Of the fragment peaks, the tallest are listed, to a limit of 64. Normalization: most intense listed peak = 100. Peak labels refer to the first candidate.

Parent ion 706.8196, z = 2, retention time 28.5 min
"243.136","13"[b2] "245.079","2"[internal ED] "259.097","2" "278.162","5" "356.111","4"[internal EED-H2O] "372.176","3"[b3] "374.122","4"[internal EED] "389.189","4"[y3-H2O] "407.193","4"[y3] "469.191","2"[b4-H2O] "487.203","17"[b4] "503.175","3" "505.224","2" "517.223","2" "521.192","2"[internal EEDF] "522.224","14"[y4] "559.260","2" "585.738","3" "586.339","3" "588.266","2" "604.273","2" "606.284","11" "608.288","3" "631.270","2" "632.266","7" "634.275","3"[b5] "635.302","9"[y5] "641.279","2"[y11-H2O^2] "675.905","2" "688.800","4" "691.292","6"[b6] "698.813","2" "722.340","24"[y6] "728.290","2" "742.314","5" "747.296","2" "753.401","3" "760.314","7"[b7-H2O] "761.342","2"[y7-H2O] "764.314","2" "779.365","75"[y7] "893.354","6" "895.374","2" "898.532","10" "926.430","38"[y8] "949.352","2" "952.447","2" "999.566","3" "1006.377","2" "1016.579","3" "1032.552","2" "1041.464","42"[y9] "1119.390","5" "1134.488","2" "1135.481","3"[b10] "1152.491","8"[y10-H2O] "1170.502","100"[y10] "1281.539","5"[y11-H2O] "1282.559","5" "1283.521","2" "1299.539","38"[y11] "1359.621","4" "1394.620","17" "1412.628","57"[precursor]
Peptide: IEEDFGSLDQ(+0.98)MK
Conf.: 98%
Molecular formula: C60H93N13O24S
Monoisotopic mass: 1411.6177 Da
Explained intensity: 78%
Bond coverage: 10 of 11
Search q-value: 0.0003
Observed mass: 1411.625 Da
Order not fixed by the main ion series: M11-K12

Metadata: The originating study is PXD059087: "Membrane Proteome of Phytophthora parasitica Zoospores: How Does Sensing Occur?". Organism: Phytophthora nicotianae. Flagella and cell bodies separated, membrane proteins enriched (Mem-PER kit), SDS-PAGE gel bands trypsin-digested, C18 desalted; nanoElute C18 Aurora column, timsTOF Pro, positive DDA-PASEF, PEAKS label-free quantification. Sample conditions: material: zoospore flagella membrane fraction; time: zoospore stage; medium: V8 liquid medium, then 2% water agar for 7 days, zoospores released in water; extract: membrane-enriched (Mem-PER), SDS-PAGE gel band in-gel tryptic digest. Protease: trypsin. MS used: timsTOF Pro.